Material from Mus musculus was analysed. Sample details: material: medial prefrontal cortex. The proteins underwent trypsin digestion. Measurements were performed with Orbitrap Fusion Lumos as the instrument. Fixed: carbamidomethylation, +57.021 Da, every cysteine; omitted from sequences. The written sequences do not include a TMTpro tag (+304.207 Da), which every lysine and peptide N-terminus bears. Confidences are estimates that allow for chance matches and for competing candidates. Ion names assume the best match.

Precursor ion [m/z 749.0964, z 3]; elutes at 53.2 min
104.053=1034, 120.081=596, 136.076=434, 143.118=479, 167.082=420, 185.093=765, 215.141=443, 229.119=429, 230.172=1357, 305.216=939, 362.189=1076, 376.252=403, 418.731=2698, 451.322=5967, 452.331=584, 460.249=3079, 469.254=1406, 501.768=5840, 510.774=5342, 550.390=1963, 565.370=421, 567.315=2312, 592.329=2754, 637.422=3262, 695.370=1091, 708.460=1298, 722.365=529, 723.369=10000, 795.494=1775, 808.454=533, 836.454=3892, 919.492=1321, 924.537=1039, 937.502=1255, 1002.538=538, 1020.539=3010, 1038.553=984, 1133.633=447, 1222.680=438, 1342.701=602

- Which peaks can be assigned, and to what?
  immonium M = 104.053 | int(IT) = 215.141 | int(VE) = 229.119 | tag ion = 305.216 | b1 = 376.252 | y1 = 451.322 | y2 = 550.390 | b3 = 592.329 | y3 = 637.422 | a4 = 695.370 | y4 = 708.460 | b4 = 723.369 | y5 = 795.494 | a5 = 808.454 | b5 = 836.454 | b6-18 = 919.492 | y6 = 924.537 | b6 = 937.502 | b7-18 = 1020.539 | b7 = 1038.553 | b8-18 = 1133.633 | b9 = 1222.680

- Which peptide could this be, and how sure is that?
  ASEMITTLAVESASVK - 99%

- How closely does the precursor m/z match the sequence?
  Calculation gives m/z 749.0917, hence an error of +6.3 ppm.

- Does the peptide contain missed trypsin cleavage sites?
  Zero.